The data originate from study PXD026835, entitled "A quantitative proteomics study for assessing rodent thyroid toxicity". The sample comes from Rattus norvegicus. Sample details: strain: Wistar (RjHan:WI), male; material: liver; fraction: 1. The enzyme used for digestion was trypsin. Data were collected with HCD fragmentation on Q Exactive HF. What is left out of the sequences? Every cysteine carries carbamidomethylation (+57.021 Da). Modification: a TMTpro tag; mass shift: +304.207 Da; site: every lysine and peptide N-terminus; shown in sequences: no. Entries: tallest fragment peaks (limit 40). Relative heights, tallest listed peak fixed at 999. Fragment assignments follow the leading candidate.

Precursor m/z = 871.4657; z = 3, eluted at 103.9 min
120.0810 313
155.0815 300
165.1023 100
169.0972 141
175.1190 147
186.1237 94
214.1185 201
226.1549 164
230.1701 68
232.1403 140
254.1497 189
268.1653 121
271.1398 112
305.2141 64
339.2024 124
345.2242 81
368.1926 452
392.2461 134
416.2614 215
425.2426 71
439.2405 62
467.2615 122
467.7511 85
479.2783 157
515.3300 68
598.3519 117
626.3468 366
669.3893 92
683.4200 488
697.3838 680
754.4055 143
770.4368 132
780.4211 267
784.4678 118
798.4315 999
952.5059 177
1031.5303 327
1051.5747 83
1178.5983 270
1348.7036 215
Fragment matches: immonium F 120.0810; int PG 155.0815; int PA 169.0972; y1 175.1190; int VN-CO 186.1237; int VN 214.1185; y2 232.1403; int PGV 254.1497; int PAV 268.1653; int GVN 271.1398; cleaved tag 305.2141; int PAVA 339.2024; y3 345.2242; int PGVN 368.1926; b1 392.2461; y4 416.2614; int PGVNV 467.2615; b2 479.2783; y5 515.3300; a3 598.3519; b3 626.3468; a4 669.3893; y7 683.4200; b4 697.3838; a5 770.4368; b5-H2O 780.4211; y8 784.4678; b5 798.4315; b7 952.5059; y10 1031.5303; b8 1051.5747; y11 1178.5983; y13 1348.7036
Peptide call: SSFATPGVNVGLFCSTPAVALGR, 0.99
Calculated monoisotopic mass: 2611.3753 Da; Precursor mass error: -0.0 ppm; Cleavages seen: 17 of 22; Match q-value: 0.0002